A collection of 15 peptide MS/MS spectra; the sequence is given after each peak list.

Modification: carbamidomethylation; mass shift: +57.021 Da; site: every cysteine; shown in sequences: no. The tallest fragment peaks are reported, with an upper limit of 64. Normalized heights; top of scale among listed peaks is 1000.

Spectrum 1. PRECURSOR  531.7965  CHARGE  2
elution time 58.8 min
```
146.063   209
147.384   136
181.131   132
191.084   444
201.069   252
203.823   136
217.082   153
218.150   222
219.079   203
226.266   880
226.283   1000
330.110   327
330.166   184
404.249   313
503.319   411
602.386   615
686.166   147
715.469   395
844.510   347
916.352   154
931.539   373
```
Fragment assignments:
y6 602.386
a2 191.084
y5 503.319
y7 715.469
y9 931.539
y8 844.510
b3-H2O 330.110
y4 404.249
b2-H2O 201.069
y2 218.150
b2 219.079
int SEL 330.166
int SE 217.082
Likeliest peptide: MSELVVSVAK
Match probability: 99%
Mods: none
Source protein: E1 ubiquitin-activating enzyme (CHLRE_09g386400v5, A8J1C1)

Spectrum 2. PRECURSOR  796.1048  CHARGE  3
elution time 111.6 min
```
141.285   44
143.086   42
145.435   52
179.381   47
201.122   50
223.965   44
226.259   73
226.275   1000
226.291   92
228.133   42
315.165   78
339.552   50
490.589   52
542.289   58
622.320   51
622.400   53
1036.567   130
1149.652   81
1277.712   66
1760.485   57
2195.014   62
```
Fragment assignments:
y9 1036.567
y10 1149.652
b3 315.165
y11 1277.712
b5 542.289
b6-NH3 622.320
b2 201.122
Likeliest peptide: LSNLNPTQQLQLSNSLLEFVK
Match probability: 90%
Mods: none
Source protein: DNA-directed RNA polymerase subunit beta'' (rpoC2, Q7PCJ6)

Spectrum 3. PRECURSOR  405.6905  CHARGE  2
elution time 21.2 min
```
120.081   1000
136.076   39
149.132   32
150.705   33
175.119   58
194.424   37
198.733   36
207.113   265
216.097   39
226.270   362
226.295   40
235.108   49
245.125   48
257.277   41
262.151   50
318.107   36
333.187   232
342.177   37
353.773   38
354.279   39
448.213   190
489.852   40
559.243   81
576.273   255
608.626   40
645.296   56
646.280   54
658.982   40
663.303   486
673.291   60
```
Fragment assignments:
Imm-F 120.081
y6 663.303
a2 207.113
y5 576.273
y3 333.187
y4 448.213
y5-NH3 559.243
y1 175.119
y6-H2O 645.296
y6-NH3 646.280
y2 262.151
b2 235.108
y2-NH3 245.125
y4-NH3 2+ 216.097
Likeliest peptide: FSQDASR
Match probability: 99%
Mods: none
Source protein: Serine hydroxymethyltransferase (shmt, Q8W4V3)

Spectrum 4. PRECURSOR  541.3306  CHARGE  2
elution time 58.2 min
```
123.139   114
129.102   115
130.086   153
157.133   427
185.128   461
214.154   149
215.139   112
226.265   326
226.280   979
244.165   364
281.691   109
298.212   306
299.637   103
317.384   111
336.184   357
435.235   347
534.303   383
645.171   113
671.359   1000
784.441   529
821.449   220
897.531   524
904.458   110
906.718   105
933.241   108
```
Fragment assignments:
y5 671.359
y6 784.441
y7 897.531
b2 185.128
a2 157.133
y4 534.303
y5 2+ 336.184
y3 435.235
b3 298.212
Likeliest peptide: AIIIHVPYR
Match probability: 99%
Mods: none
Source protein: 40S ribosomal protein S7 (CHLRE_12g498900v5, A8JGI9)

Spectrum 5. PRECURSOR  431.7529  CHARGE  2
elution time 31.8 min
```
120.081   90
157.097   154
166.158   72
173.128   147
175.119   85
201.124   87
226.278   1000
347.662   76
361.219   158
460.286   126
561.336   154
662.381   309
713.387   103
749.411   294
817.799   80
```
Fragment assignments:
y6 662.381
y7 749.411
y3 361.219
y5 561.336
a2 173.128
y4 460.286
b2 201.124
y1 175.119
Likeliest peptide: LSTTVVSR
Match probability: 99%
Mods: none
Source protein: Uncharacterized protein (CHLRE_09g395880v5, A0A2K3DEJ5)

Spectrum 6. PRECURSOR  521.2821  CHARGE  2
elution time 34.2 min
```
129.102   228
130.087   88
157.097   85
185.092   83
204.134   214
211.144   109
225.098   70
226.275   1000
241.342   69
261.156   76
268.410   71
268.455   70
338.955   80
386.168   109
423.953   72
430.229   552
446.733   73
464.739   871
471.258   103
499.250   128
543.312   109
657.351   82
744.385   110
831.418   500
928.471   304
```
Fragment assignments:
y9 2+ 464.739
y4 430.229
y8 831.418
y9 928.471
y1-H2O 129.102
y2 204.134
b5 499.250
y7 744.385
int PSSN 386.168
b2 211.144
y5 543.312
a5 471.258
y1-NH3 130.087
int PS-CO 157.097
int PS 185.092
y6 657.351
Likeliest peptide: IPSSNIPEGK
Match probability: 99%
Mods: none
Source protein: DNA-directed RNA polymerase subunit beta'' (rpoC2, Q7PCJ6)

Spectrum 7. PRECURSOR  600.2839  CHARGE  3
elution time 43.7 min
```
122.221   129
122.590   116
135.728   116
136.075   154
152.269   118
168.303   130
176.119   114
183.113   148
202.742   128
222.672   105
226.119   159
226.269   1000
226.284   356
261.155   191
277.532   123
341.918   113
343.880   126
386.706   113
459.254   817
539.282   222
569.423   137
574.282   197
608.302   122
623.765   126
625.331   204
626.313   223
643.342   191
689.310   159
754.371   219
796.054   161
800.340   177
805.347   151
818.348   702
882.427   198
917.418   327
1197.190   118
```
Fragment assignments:
y5 459.254
y8 818.348
y9 917.418
b6 626.313
b5 539.282
b7 754.371
b8 882.427
y6 574.282
y3 261.155
y8-H2O 800.340
int PQ 226.119
y7 689.310
b6-H2O 608.302
Likeliest peptide: LPQEASQQVEDDPTGGK
Match probability: 99%
Mods: none
Source protein: Splicing factor 3B subunit 3 (CHLRE_08g372800v5, A0A2K3DHC5)

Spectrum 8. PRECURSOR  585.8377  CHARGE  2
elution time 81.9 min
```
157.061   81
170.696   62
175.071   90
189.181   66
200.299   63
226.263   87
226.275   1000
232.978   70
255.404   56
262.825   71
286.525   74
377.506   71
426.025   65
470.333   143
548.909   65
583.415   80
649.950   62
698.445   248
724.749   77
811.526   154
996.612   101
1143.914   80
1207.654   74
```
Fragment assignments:
y6 698.445
y7 811.526
y4 470.333
y10 996.612
b2 175.071
b2-H2O 157.061
y5 583.415
Likeliest peptide: SSGGALDLPLIK
Match probability: 90%
Mods: none
Source protein: UTP--glucose-1-phosphate uridylyltransferase (CHLRE_04g229700v5, A8ITF3)

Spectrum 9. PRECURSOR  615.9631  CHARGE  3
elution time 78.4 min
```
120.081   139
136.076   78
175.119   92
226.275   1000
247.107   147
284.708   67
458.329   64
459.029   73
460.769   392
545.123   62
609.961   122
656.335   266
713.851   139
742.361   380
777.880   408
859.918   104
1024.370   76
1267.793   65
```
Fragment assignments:
y13 2+ 777.880
y7 2+ 460.769
y12 2+ 742.361
y10 2+ 656.335
Imm-F 120.081
y11 2+ 713.851
precursor-H2O 3+ 609.961
y1 175.119
Imm-Y 136.076
Likeliest peptide: QYAGDFEDYRAELIR
Match probability: 90%
Mods: none
Source protein: ABC transporter domain-containing protein (CHLRE_01g034950v5, A0A2K3E754)

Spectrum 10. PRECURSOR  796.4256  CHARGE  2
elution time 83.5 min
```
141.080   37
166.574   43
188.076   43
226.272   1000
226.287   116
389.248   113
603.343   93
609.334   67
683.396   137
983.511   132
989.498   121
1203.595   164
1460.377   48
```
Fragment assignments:
b11 1203.595
y12 2+ 683.396
y9 983.511
b9 989.498
y3 389.248
y5 603.343
b5 609.334
Likeliest peptide: (pyro)-QDLLRPAPDVDITR
Match probability: 90%
Mods: cyclisation to pyroglutamate on the N-terminus
Source protein: Uncharacterized protein (CHLRE_04g228750v5, A8ITD3)

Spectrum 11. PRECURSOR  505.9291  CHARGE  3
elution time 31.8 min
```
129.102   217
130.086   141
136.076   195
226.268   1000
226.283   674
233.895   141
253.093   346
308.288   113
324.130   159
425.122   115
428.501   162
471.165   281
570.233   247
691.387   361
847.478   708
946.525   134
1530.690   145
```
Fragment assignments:
y8 847.478
y6 691.387
b2 253.093
b4 471.165
b5 570.233
y1-H2O 129.102
Imm-Y 136.076
b3 324.130
y1-NH3 130.086
Likeliest peptide: DHAM(ox)VVGVYRPAGK
Match probability: 90%
Mods: oxidation on M4
Source protein: rRNA 2'-O-methyltransferase fibrillarin (CHLRE_02g077300v5, A8IA86)

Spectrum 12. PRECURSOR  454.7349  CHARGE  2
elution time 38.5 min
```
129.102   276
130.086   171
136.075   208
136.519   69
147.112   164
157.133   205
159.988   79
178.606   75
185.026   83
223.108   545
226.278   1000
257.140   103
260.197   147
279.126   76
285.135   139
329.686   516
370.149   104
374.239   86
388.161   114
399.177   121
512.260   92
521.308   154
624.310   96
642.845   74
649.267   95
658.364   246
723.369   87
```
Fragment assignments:
a2 223.108
y5 2+ 329.686
y1-H2O 129.102
y5 658.364
Imm-Y 136.075
y1-NH3 130.086
y1 147.112
y4 521.308
y2 260.197
int HF 285.135
int HFN 399.177
b3 388.161
b3-H2O 370.149
int HF-CO 257.140
b5 649.267
int HFNL 512.260
y3 374.239
Likeliest peptide: SYHFNLK
Match probability: 99%
Mods: none
Source protein: DNA-directed RNA polymerase subunit beta'' (rpoC2, Q7PCJ6)

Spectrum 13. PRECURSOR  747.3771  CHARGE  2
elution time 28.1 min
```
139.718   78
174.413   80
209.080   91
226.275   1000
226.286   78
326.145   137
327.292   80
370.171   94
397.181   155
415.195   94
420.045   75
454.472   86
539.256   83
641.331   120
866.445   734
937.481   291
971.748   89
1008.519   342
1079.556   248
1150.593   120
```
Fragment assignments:
y8 866.445
y10 1008.519
y9 937.481
y11 1079.556
b6-H2O 397.181
b5-H2O 326.145
y12 1150.593
y6 641.331
b6 415.195
int QPSG 370.171
b8-H2O 539.256
Likeliest peptide: SAGGAAAAAPQPQPSGR
Match probability: 90%
Mods: none
Source protein: Uncharacterized protein (CHLRE_12g532050v5, A0A2K3D4W4)

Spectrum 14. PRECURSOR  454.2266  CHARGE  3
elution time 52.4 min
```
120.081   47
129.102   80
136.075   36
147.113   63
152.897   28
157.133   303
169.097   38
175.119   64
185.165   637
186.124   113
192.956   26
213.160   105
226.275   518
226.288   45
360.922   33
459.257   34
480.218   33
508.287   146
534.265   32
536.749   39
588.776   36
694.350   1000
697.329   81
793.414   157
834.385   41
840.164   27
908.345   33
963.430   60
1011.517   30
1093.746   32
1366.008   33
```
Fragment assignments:
a2 157.133
y5 697.329
y1-H2O 129.102
y1 147.113
y7 963.430
y6 834.385
y9 2+ 588.776
Imm-Y 136.075
y4 534.265
Likeliest peptide: ALNVEHYSWNK
Match probability: 99%
Mods: none
Source protein: DNA-directed RNA polymerase subunit beta'' (rpoC2, Q7PCJ6)

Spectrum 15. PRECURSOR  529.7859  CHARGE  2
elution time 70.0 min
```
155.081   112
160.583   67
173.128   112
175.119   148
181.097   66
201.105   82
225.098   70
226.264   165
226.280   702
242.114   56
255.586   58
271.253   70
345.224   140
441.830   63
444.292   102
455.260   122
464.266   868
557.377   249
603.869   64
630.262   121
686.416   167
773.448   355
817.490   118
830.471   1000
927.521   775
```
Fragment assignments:
y8 830.471
y9 2+ 464.266
y9 927.521
y7 773.448
y5 557.377
y6 686.416
y1 175.119
y3 345.224
y9-H2O 2+ 455.260
int PG 155.081
y4 444.292
a2 201.105
int PGS 242.114
Likeliest peptide: MPGSELVGLR
Match probability: 99%
Mods: none
Source protein: isoleucine--tRNA ligase (CHLRE_16g651750v5, A8J9F3)

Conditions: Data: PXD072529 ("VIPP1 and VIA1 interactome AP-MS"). Species listed for the study: Synechocystis sp. PCC 6803 and Chlamydomonas reinhardtii. Recorded for this sample: extract: co-immunoprecipitation eluate, in-gel trypsin digest. Digested with trypsin. Spectra were acquired by HCD fragmentation.